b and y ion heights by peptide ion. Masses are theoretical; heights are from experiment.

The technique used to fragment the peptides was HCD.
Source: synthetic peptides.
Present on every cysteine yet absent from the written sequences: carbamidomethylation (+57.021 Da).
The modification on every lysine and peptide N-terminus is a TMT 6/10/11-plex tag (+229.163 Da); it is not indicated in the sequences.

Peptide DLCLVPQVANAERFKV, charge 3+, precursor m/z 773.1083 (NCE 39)
345.197 73 b1
389.760 10 y4++
458.281 33 b2
475.344 8 y2
489.800 3 y6++
546.822 3 y7++
582.340 3 y8++
618.312 100 b3
622.413 15 y3
631.875 4 y9++
695.904 4 y10++
731.396 84 b4
744.430 36 y11++
778.514 4 y4
830.464 55 b5
1055.576 4 b7
1092.636 4 y7
1163.673 11 y8
1262.742 7 y9
1390.800 5 y10
1487.853 30 y11

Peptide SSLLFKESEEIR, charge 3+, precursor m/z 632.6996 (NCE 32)
175.119 31 y1
288.203 66 y2
317.202 5 b1
404.234 3 b2
417.246 8 y3
517.318 7 b3
560.314 2 y7++
567.868 9 b6++
630.402 6 b4
633.848 7 y8++
675.905 5 b8++
690.390 4 y9++
740.427 25 b9++
746.932 4 y10++
762.363 2 y6
790.448 14 y11++
804.948 100 b10++
861.490 19 b11++

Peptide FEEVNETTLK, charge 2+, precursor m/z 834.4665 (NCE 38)
376.276 93 y1
377.239 39 b1
489.360 27 y2
506.281 65 b2
590.407 38 y3
635.324 100 b3
691.455 44 y4
734.392 37 b4
848.435 36 b5
934.541 25 y6
977.478 29 b6
1078.525 11 b7
1162.652 14 y8
1179.573 11 b8
1291.694 16 y9
1292.657 11 b9

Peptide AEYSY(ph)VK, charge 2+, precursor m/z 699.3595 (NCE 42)
301.207 54 b1
376.276 100 y1
430.250 82 b2
475.344 33 y2
593.313 40 b3
680.345 42 b4
718.374 12 y3
805.406 18 y4
923.375 19 b5
968.469 13 y5
1022.443 14 b6
1097.512 5 y6

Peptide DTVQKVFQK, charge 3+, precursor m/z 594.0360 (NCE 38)
345.197 100 b1
376.276 100 y1
446.245 33 b2
504.334 67 y2
515.818 67 b5++
545.313 33 b3
565.353 67 b6++
618.397 33 y6++
651.403 100 y3
718.456 67 y8++
750.471 33 y4

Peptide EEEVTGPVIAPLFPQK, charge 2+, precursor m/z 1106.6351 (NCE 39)
359.213 12 b1
376.276 26 y1
488.255 18 b2
504.334 5 y2
601.387 100 y3
617.298 54 b3
716.366 35 b4
748.456 22 y4
817.414 23 b5
861.540 2 y5
874.436 29 b6
958.592 34 y6
971.488 7 b7
1029.629 13 y7
1070.557 27 b8
1142.714 3 y8
1183.641 19 b9
1254.678 17 b10
1338.835 2 y10
1395.856 3 y11
1464.815 1 b12
1496.904 1 y12
1611.883 1 b13

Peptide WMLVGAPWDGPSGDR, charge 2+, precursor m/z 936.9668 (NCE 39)
175.119 19 y1
347.167 1 y3
416.250 28 b1
531.252 4 y5
547.290 34 b2
588.274 100 y6
660.374 27 b3
703.301 2 y7
759.443 14 b4
816.464 18 b5
887.501 13 b6
986.433 7 y9
1057.470 2 y10
1114.491 9 y11
1213.560 6 y12
1285.660 4 b9
1326.644 4 y13
1457.684 4 y14

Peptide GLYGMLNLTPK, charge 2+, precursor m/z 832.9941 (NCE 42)
287.192 47 b1
376.276 32 y1
400.276 43 b2
473.328 100 y2
563.339 25 b3
574.376 11 y3
620.361 43 b4
687.460 4 y4
751.401 40 b5
801.503 3 y5
864.485 16 b6
978.528 26 b7
1091.612 7 b8
1102.649 1 y8
1192.660 3 b9